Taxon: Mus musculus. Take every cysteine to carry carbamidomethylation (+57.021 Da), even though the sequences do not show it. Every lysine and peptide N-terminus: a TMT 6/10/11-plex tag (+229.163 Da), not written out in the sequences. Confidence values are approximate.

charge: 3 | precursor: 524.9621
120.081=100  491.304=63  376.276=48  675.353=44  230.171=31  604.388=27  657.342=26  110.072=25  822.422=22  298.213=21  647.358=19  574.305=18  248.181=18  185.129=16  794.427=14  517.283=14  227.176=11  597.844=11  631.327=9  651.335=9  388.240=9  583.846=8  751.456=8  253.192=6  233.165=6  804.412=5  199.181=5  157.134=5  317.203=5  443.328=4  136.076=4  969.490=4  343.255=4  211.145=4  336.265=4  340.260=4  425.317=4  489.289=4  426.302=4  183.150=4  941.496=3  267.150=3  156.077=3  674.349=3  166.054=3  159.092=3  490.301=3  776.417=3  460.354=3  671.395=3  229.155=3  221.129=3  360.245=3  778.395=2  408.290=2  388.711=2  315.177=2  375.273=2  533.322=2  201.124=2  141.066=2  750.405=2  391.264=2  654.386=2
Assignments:
- y1 +K, 376.276
- y2 +N[Deamidated], 491.304
- y3 +I, 604.388
- y4 +F, 751.456
- b1 +S, 317.203
- b2 +A, 388.240
- b3 +E, 517.283
- b4 +G, 574.305
- b5 +T, 675.353
- b6 +F, 822.422
- b7 +F, 969.490
- b5-H2O, 657.342
- b6-H2O, 804.412
- a2, 360.245
- a3, 489.289
- a5, 647.358
- a6, 794.427
- a7, 941.496
- F immonium, 120.081
- cleaved tag, 230.171
First choice: SAEGTFFIN[Deamidated]K, 0.99
Molecular formula: C67[13C]8H115N13[15N]2O21
Monoisotopic mass: 1571.8601 Da
Precursor error: +2.8 ppm
Matched intensity: 66%
Bond coverage: 9 of 9
Residues the ladder does not order: none